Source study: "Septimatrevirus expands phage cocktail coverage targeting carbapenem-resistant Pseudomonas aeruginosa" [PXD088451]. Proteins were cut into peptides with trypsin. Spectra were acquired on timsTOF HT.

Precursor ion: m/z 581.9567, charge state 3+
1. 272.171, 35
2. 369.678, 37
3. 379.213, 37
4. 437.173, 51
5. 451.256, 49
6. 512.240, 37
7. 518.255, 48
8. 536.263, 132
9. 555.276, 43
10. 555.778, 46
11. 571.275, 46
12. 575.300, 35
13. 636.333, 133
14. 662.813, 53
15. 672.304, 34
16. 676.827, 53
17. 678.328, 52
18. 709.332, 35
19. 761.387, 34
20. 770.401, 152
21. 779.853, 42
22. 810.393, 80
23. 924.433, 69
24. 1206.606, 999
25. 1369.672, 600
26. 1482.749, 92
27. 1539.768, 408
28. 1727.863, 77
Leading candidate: GFGLYPK[Carbamidomethyl]NSSWAFGR (fairly high, 90%)
Elemental formula: C82H114N22O21 | Calculated monoisotopic mass: 1742.8529 Da | Error: -2.6 ppm | Explained intensity: 78% | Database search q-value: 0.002 | Measured neutral mass: 1742.848 Da | Residues whose order the peaks leave open: G1-F2, W11-A12, F13-R15
Annotated peaks:
1. 272.171, 35 <?>
2. 369.678, 37 <?>
3. 379.213, 37 <y3>
4. 437.173, 51 <?>
5. 451.256, 49 <?>
6. 512.240, 37 <?>
7. 518.255, 48 <?>
8. 536.263, 132 <?>
9. 555.276, 43 <y9++>
10. 555.778, 46 <y9++ iso1>
11. 571.275, 46 <?>
12. 575.300, 35 <?>
13. 636.333, 133 <y5>
14. 662.813, 53 <?>
15. 672.304, 34 <?>
16. 676.827, 53 <y11-NH3++>
17. 678.328, 52 <?>
18. 709.332, 35 <?>
19. 761.387, 34 <y13-H2O++>
20. 770.401, 152 <y13++>
21. 779.853, 42 <?>
22. 810.393, 80 <y7>
23. 924.433, 69 <y8>
24. 1206.606, 999 <y10>
25. 1369.672, 600 <y11>
26. 1482.749, 92 <y12>
27. 1539.768, 408 <y13>
28. 1727.863, 77 <?>